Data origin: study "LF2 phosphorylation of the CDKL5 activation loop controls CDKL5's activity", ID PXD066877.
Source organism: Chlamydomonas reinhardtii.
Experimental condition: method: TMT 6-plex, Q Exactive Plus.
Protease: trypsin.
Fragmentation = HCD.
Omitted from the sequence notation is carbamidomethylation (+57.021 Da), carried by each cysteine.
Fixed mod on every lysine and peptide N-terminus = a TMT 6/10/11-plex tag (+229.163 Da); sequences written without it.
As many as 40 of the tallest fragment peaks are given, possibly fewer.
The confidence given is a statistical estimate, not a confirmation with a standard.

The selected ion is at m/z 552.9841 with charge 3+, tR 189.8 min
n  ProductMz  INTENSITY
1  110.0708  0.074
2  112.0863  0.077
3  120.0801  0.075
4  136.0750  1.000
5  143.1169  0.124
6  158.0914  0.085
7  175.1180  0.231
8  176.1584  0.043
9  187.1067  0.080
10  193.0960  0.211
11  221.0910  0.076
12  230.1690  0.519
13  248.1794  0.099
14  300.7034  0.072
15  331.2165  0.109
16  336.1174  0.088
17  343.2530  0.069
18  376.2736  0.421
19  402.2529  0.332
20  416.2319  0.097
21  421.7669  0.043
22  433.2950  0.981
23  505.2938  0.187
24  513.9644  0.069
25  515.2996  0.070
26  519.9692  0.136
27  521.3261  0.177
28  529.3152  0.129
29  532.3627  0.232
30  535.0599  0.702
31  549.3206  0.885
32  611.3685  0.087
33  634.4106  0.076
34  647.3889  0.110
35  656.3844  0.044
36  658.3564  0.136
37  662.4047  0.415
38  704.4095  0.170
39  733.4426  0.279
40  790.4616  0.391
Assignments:
- F immonium, 120.0801
- Y immonium, 136.0750
- internal GY-CO, 193.0960
- internal GY, 221.0910
- tag ion, 230.1690
- b(1), 331.2165
- internal YGD, 336.1174
- y(1), 376.2736
- b(2), 402.2529
- y(2), 433.2950
- a(3), 521.3261
- y(3), 532.3627
- b(3), 549.3206
- a(4), 634.4106
- y(4), 647.3889
- b(4), 662.4047
- y(5), 704.4095
- b(5), 733.4426
- b(6), 790.4616
Putative IDs:
1. TAFIAGYGDVGK - 99%
Mods: only the fixed ones
Precursor error: +1.0 ppm
Explained intensity: 71%
Protein: Adenosylhomocysteinase (CHLRE_03g204250v5, A8IXE0)
Organism: Chlamydomonas reinhardtii